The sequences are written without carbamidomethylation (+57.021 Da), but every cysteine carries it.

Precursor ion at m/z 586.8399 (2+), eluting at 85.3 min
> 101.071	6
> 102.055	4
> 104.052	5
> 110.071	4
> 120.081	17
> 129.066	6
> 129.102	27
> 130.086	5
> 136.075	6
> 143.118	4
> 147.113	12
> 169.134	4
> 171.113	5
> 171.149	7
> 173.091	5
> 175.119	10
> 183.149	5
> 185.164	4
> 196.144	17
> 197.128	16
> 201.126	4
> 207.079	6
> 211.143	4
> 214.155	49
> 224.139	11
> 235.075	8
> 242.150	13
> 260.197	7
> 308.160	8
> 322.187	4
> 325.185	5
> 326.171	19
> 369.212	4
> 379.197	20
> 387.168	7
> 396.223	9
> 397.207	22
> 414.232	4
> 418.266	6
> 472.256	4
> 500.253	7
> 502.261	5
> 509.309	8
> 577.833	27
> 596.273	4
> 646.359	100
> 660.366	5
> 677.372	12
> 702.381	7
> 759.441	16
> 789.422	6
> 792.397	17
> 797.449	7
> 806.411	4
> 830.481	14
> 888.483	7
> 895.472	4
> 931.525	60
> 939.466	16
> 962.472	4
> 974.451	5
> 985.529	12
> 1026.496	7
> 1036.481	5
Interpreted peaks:
147.113 y_1
260.197 y_2
418.266 y_4
646.359 y_6
759.441 y_7
830.481 y_8
931.525 y_9
242.150 b_2
414.232 b_4
129.102 y_1-H2O
130.086 y_1-NH3
224.139 b_2-H2O
325.185 b_3-H2O
326.171 b_3-NH3
396.223 b_4-H2O
397.207 b_4-NH3
509.309 b_5-H2O
895.472 b_9-H2O
101.071 a_1
214.155 a_2
577.833 parent-H2O++
173.091 int TA
183.149 int IP-CO
211.143 int IP
387.168 int PMSA
500.253 int PMSAL
104.052 immonium M
Assignment: QITAIPMSALK
Probability correct: 0.99
Modified residues: none; Precursor error: +1.5 ppm; Share of listed intensity explained: 62%; Bonds covered: 7 of 10; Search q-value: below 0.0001; Neutral mass: 1171.665 Da; Residues the ladder does not order: Q1-I2, P6-M7, S8-A9

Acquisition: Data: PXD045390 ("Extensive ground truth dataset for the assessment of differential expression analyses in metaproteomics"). Digested with trypsin. Fragmentation by HCD; spectra measured on Orbitrap Exploris 480.